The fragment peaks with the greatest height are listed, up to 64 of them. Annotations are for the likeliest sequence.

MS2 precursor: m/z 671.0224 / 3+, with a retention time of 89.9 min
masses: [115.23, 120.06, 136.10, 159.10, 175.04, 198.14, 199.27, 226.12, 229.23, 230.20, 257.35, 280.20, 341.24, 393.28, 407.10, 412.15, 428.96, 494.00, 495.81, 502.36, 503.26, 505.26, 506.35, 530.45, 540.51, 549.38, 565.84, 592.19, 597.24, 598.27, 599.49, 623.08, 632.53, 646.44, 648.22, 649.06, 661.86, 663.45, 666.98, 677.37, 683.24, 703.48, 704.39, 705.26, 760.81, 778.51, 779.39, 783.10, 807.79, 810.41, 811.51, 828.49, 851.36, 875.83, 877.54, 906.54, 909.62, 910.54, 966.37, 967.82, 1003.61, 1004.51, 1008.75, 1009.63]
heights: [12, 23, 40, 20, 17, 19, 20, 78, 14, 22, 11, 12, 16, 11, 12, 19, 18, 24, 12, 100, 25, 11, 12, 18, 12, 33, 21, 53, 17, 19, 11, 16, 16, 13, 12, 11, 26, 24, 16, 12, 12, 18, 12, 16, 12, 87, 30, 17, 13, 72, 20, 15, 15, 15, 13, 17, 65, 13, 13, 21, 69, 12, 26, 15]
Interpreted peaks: {"y1": 175.04, "y5": 505.26, "y6": 592.19, "y7": 778.51, "y8": 906.54, "y9": 1003.61, "y9^2": 502.36, "b1": 115.23, "b3": 341.24, "b5": 549.38, "b6": 663.45, "b7": 810.41, "b8": 909.62, "b9": 1008.75, "b6-17": 646.44, "F immonium": 120.06, "W immonium": 159.10, "y7 M+1": 779.39, "b7 M+1": 811.51, "b8 M+1": 910.54, "y9 M+1": 1004.51, "b9 M+1": 1009.63}
Sequence: (carb)-ALLAHNFVVPQWSSAATR
Probability: 85%
Alternatives: another sequence or form - 15%
Chemical formula: C91H139N27O25; Monoisotopic mass: 2010.0435 Da; Intensity explained: 50%; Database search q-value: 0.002

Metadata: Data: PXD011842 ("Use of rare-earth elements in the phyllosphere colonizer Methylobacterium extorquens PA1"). Sample source (organism): Methylorubrum extorquens PA1. Sample details: strain: PA1; material: bacterial cells. enzyme=trypsin. Fragmentation: HCD; instrument: Orbitrap Fusion. Fragment masses are of low resolution, good to about 0.5 m/z.